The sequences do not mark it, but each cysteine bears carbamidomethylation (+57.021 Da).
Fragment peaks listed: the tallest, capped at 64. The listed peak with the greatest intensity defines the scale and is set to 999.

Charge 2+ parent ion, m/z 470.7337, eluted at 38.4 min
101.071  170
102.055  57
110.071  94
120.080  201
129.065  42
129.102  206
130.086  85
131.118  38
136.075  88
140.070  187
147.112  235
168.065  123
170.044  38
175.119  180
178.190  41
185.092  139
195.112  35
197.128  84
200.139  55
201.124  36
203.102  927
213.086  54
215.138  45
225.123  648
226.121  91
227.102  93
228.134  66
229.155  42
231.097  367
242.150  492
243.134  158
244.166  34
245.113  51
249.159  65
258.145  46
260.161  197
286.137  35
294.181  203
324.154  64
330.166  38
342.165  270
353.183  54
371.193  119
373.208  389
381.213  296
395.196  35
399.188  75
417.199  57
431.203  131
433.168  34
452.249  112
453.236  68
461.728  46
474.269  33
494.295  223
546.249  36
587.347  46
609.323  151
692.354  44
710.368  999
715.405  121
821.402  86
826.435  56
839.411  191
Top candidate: TETDLSFK (99%)
PTMs: none; Molecular formula: C41H65N9O16; Calculated monoisotopic mass: 939.4549 Da; Matched intensity: 47%; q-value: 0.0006; Protein: Proto-oncogene tyrosine-protein kinase Src (SRC, P12931); Stretches of unproven order: none
Peak identities: 102.055 [imm E] | 120.080 [imm F] | 129.102 [y1-H2O] | 130.086 [y1-NH3] | 147.112 [y1] | 201.124 [internal LS] | 203.102 [a2] | 213.086 [b2-H2O] | 231.097 [b2] | 294.181 [y2] | 330.166 [internal TDL] | 381.213 [y3] | 417.199 [internal TDLS] | 461.728 [precursor-H2O(2+)] | 494.295 [y4] | 609.323 [y5] | 692.354 [y6-H2O] | 710.368 [y6] | 821.402 [y7-H2O] | 839.411 [y7]

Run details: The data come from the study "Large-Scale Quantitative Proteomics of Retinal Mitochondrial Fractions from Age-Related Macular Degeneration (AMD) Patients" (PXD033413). The biological source of the sample is Homo sapiens. Experimental condition: material: retinal pigment epithelium, organelle-enriched fraction; clinical group: early AMD (Minnesota Grading System stage 2). Enzyme: trypsin. Acquisition was done on Orbitrap Fusion Lumos.